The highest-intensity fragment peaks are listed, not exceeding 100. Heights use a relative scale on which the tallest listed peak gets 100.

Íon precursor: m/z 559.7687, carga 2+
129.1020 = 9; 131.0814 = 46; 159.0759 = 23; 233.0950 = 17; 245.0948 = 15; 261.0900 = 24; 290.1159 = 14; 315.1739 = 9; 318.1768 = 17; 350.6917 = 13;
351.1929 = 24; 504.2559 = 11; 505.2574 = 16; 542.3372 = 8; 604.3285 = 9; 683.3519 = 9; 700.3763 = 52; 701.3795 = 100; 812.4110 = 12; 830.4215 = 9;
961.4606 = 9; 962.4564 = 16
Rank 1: SAMEPVWNGK
Posterior probability: 99%
Other possibilities: none
Modifications: none | Chemical formula: C49H75N13O15S | Error: +0.2 ppm | Backbone bonds with an ion: 5 of 9 | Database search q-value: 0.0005 | Protein's organism: Escherichia coli | Observed mass: 1117.523 Da | Order not fixed by the main ion series: S1-A2, P5-V6, N8-K10
Labelled peaks:
y1-H2O	129.1020
a2	131.0814
b2	159.0759
b3	290.1159
y3	318.1768
y6++	350.6917
y4	504.2559
y6-NH3	683.3519
y6	700.3763

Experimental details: The sample under study is from Escherichia coli. Enzyme: trypsin. MS instrument: Orbitrap Astral.